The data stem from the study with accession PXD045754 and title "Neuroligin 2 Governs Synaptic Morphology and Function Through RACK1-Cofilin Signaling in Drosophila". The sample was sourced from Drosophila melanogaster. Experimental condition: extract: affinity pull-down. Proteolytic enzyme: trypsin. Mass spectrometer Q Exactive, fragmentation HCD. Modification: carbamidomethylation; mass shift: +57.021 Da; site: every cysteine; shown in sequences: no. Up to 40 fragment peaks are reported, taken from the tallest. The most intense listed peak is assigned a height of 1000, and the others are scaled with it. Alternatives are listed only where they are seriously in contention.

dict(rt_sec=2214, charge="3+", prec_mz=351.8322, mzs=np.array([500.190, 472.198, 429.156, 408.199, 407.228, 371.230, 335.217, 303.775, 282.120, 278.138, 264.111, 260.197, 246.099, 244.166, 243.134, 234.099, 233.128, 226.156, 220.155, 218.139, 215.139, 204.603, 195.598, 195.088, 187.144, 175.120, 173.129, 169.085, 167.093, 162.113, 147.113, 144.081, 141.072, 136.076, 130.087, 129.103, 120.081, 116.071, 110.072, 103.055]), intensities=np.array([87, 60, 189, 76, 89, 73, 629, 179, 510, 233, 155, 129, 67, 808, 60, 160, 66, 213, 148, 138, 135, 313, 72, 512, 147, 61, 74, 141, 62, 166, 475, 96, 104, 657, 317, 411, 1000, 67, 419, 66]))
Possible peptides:
#1 HGSM(ox)AFYPK (99%)
Formula: C48H68N12O13S; Intensity explained: 64%; Bond coverage: 7 of 8; Observed mass: 1052.475 Da; Order taken from the database: H1-G2
Peak assignments:
110.072 → immonium H
120.081 → immonium F
129.103 → y1-H2O+
130.087 → y1-NH3+
136.076 → immonium Y
147.113 → y1+
167.093 → a2+
195.088 → b2+
226.156 → y2-H2O+
244.166 → y2+
264.111 → b3-H2O+
282.120 → b3+
407.228 → y3+
429.156 → b4+
472.198 → a5+
500.190 → b5+